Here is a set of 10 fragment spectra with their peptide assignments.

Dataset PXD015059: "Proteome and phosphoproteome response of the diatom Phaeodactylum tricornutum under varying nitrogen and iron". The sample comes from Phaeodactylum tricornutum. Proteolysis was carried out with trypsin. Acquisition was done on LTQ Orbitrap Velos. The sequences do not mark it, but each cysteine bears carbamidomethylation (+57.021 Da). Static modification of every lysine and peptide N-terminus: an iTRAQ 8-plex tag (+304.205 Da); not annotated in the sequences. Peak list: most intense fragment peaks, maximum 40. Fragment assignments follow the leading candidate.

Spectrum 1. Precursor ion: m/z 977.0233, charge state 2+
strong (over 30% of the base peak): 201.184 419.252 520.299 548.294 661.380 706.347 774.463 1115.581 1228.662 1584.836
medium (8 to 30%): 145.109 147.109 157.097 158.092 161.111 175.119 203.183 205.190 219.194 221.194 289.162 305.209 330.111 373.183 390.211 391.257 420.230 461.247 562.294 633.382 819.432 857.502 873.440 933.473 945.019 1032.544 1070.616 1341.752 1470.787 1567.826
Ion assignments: 175.119: y1 +R, 289.162: y3 +GG, 390.211: y4 +T, 461.247: y5 +A, 562.294: y6 +T, 706.347: y8 +GS, 819.432: y9 +I, 933.473: y10 +N, 1032.544: y11 +V, 419.252: b1 +N, 548.294: b2 +E, 661.380: b3 +I, 774.463: b4 +L, 158.092: y1-NH3, 373.183: y4-NH3, 1115.581: y12-CH4SO, 1228.662: y13-CH4SO, 1341.752: y14-CH4SO, 1470.787: y15-CH4SO, 857.502: b5-CH4SO, 1070.616: b7-CH4SO, 391.257: a1, 520.299: a2, 633.382: a3, 945.019: p-CH4SO^2+
Leading candidate: NEILM(ox)VNIGSTATGGR [0.99]
Monoisotopic mass: 1952.0304 Da
Observed mass: 1952.032 Da

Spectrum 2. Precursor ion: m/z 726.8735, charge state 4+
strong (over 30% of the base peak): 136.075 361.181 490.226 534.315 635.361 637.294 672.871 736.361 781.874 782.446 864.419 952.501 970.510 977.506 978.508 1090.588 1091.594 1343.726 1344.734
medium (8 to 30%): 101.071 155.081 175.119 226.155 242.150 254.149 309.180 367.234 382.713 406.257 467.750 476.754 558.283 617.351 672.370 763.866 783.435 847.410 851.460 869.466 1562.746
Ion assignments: 175.119: y1 +R, 361.181: y3 +GE, 490.226: y4 +E, 637.294: y5 +F, 736.361: y6 +V, 864.419: y7 +Q, 977.506: y8 +I, 1090.588: y9 +L, 1343.726: y12 +PGV, 672.370: y12^2+, 406.257: b1 +T, 534.315: b2 +Q, 635.361: b3 +T, 782.446: b4 +F, 869.466: b5 +S, 970.510: b6 +T, 617.351: b3-H2O, 851.460: b5-H2O, 952.501: b6-H2O, 155.081: int(PG), 242.150: int(IQ), 254.149: int(PGV), 367.234: int(PGVL), 101.071: immonium Q, 136.075: immonium Y, 978.508: y8 iso1, 1091.594: y9 iso1, 1344.734: y12 iso1
Leading candidate: TQTFSTYADNQPGVLIQVFEGER [0.99]
Monoisotopic mass: 2903.4608 Da
Observed mass: 2903.465 Da

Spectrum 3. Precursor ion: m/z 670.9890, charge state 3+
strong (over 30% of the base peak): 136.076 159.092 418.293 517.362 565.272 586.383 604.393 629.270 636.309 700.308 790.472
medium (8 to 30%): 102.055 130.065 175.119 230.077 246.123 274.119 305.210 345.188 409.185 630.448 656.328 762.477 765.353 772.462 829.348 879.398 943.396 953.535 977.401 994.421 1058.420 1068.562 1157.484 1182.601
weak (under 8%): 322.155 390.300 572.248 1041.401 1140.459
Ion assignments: 175.119: y1 +R, 322.155: y2 +M(ox), 409.185: y3 +S, 572.248: y4 +Y, 629.270: y5 +G, 700.308: y6 +A, 829.348: y7 +E, 943.396: y8 +N, 1058.420: y9 +D, 418.293: b1 +L, 517.362: b2 +V, 604.393: b3 +S, 790.472: b4 +W, 953.535: b5 +Y, 1068.562: b6 +D, 1182.601: b7 +N, 345.188: y3-CH4SO, 565.272: y5-CH4SO, 636.309: y6-CH4SO, 765.353: y7-CH4SO, 879.398: y8-CH4SO, 994.421: y9-CH4SO, 1041.401: y9-NH3, 1157.484: y10-CH4SO, 586.383: b3-H2O, 772.462: b4-H2O, 390.300: a1, 762.477: a4, 230.077: int(DN), 246.123: int(SW-CO), 274.119: int(SW), 102.055: immonium E, 136.076: immonium Y, 159.092: immonium W, 305.210: intact tag
Leading candidate: LVSWYDNEAGYSM(ox)R [0.99]
Monoisotopic mass: 2009.9460 Da
Observed mass: 2009.945 Da

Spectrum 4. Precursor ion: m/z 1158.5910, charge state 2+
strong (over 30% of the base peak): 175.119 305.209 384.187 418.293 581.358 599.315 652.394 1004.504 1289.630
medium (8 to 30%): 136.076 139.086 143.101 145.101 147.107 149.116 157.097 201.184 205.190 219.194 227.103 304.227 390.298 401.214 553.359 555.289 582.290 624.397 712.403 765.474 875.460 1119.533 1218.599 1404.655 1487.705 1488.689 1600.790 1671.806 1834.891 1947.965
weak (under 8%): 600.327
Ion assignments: 175.119: y1 +R, 401.214: y3 +PE, 599.315: y5 +PT, 712.403: y6 +I, 875.460: y7 +Y, 1004.504: y8 +E, 1119.533: y9 +D, 1218.599: y10 +V, 1289.630: y11 +A, 1404.655: y12 +D, 418.293: b1 +I, 581.358: b2 +Y, 652.394: b3 +A, 765.474: b4 +L, 384.187: y3-NH3, 582.290: y5-NH3, 1487.705: y13-CH4SO, 1600.790: y14-CH4SO, 1834.891: y16-CH4SO, 390.298: a1, 553.359: a2, 624.397: a3, 227.103: int(PE), 136.076: immonium Y
Leading candidate: IYALM(ox)DAVDEYIPTPER [0.99]
Monoisotopic mass: 2315.1662 Da
Observed mass: 2315.167 Da

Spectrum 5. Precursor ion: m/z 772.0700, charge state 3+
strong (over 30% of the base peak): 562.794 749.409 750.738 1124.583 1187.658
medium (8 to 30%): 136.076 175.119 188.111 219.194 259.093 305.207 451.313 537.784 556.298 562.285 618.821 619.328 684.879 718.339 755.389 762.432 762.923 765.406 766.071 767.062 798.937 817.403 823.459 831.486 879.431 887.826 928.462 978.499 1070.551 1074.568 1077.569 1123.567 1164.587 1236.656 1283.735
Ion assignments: 175.119: y1 +R, 718.339: y6, 817.403: y7 +V, 1077.569: y9 +FL, 1164.587: y10 +S, 619.328: b9^2+, 749.409: b11^2+ +FL, 798.937: b12^2+ +V, 1070.551: b17^2+, 750.738: p-CH4SO^3+, 766.071: p-H2O^3+
Leading candidate: GRLGM(ox)ESVSFLVLDEADR [0.90]
Monoisotopic mass: 2313.1942 Da
Observed mass: 2313.188 Da

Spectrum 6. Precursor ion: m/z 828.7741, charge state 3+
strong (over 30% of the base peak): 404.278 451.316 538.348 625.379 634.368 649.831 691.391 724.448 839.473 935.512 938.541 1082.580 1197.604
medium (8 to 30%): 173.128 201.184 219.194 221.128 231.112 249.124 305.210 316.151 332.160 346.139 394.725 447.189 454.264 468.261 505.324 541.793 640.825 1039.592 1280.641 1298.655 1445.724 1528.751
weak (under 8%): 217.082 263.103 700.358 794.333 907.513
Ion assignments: 451.316: y1 +K, 538.348: y2 +S, 625.379: y3 +S, 724.448: y4 +V, 839.473: y5 +D, 938.541: y6 +V, 1039.592: y7 +T, 404.278: b1 +V, 505.324: b2 +T, 634.368: b3 +E, 691.391: b4 +G, 935.512: b6 +PF, 1082.580: b7 +F, 1197.604: b8 +D, 1298.655: b9 +T, 1445.724: b10 +F, 1280.641: b9-H2O, 1528.751: b11-H2O, 907.513: a6, 217.082: int(DT), 221.128: int(TF-CO), 231.112: int(TF-H2O), 249.124: int(TF), 263.103: int(FD), 316.151: int(TVD), 305.210: intact tag
Leading candidate: VTEGPFFDTFTVDVSSK [0.99]
Monoisotopic mass: 2483.3045 Da
Observed mass: 2483.300 Da

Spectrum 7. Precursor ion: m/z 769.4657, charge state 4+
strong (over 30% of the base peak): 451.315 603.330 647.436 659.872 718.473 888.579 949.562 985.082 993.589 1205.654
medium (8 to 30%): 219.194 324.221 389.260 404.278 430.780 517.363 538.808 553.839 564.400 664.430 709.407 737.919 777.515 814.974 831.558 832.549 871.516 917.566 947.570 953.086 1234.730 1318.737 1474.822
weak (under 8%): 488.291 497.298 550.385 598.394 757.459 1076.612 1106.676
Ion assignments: 451.315: y1 +K, 564.400: y2 +L, 757.459: y7^2+, 814.974: y8^2+ +D, 871.516: y9^2+ +L, 949.562: y11^2+ +GV, 985.082: y12^2+ +A, 404.278: b1 +V, 517.363: b2 +L, 664.430: b3 +F, 777.515: b4 +L, 993.589: b6 +TD, 1106.676: b7 +I, 1234.730: b9 +AG, 888.579: y5-CH4SO, 917.566: y11-CH4SO^2+, 953.086: y12-CH4SO^2+
Leading candidate: VLFLTDIAGVLDKEM(ox)QLLK [0.99]
Monoisotopic mass: 3073.8229 Da
Observed mass: 3073.834 Da

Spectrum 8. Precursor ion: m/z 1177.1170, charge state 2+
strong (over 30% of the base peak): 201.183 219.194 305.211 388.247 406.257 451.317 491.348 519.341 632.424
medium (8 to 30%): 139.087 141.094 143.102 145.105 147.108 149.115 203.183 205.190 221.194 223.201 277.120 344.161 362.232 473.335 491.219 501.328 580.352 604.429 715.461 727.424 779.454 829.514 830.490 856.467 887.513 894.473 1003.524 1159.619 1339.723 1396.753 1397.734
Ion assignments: 451.317: y1 +K, 580.352: y2 +E, 727.424: y3 +F, 856.467: y4 +E, 1003.524: y5 +F, 1159.619: y7 +GV, 406.257: b1 +T, 519.341: b2 +I, 632.424: b3 +I, 779.454: b4 +M(ox), 501.328: b2-H2O, 715.461: b4-CH4SO, 491.348: a2, 604.429: a3, 305.211: intact tag
Leading candidate: TIIM(ox)NGPM(ox)GVFEFEK [0.99]
Monoisotopic mass: 2352.2319 Da
Observed mass: 2352.219 Da

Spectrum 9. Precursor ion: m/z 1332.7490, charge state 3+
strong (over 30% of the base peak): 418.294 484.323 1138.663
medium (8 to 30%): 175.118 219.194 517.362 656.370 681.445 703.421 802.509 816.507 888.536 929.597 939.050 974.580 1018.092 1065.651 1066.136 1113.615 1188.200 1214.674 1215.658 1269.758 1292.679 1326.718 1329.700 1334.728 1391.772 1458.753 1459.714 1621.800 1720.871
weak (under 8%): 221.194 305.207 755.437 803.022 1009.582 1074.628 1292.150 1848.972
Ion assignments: 175.118: y1 +R, 484.323: y4 +PVL, 656.370: y6 +GD, 755.437: y7 +V, 1113.615: y11, 1214.674: y12 +T, 1329.700: y13 +D, 1458.753: y14 +E, 1621.800: y15 +Y, 1720.871: y16 +V, 418.294: b1 +L, 517.362: b2 +V, 703.421: b4 +GE, 816.507: b5 +I, 929.597: b6 +I, 681.445: b7^2+ +K, 802.509: b9^2+ +LE, 888.536: b11^2+ +GD, 939.050: b12^2+ +T, 974.580: b13^2+ +A, 1018.092: b14^2+ +S, 1074.628: b15^2+ +I, 1138.663: b16^2+ +Q, 1188.200: b17^2+ +V, 1391.772: b20^2+ +YED, 1066.136: b15-NH3^2+, 1326.718: p-H2O^3+
Leading candidate: LVGEIIKLEGDTASIQVYEDTSGLTVGDPVLR [0.90]
Monoisotopic mass: 3995.1928 Da
Observed mass: 3995.225 Da

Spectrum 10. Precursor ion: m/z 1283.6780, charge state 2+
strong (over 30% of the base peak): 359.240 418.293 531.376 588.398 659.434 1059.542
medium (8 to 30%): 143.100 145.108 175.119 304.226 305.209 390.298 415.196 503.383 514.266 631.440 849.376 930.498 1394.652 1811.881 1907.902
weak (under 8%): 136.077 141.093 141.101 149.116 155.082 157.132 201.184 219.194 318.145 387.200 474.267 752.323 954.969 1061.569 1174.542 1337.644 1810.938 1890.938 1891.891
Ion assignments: 175.119: y1 +R, 359.240: y3 +AI, 474.267: y4 +D, 930.498: y9, 1059.542: y10 +E, 1337.644: y12 +YD, 1394.652: y13 +G, 1907.902: y18, 418.293: b1 +L, 531.376: b2 +L, 588.398: b3 +G, 659.434: b4 +A, 390.298: a1, 503.383: a2, 631.440: a4, 155.082: int(PG), 318.145: int(PGY), 415.196: int(PPGY), 514.266: int(PPGYV), 136.077: immonium Y
Leading candidate: LLGAPPGYVGYDEGGQLTDAIR [0.99]
Monoisotopic mass: 2565.3382 Da
Observed mass: 2565.341 Da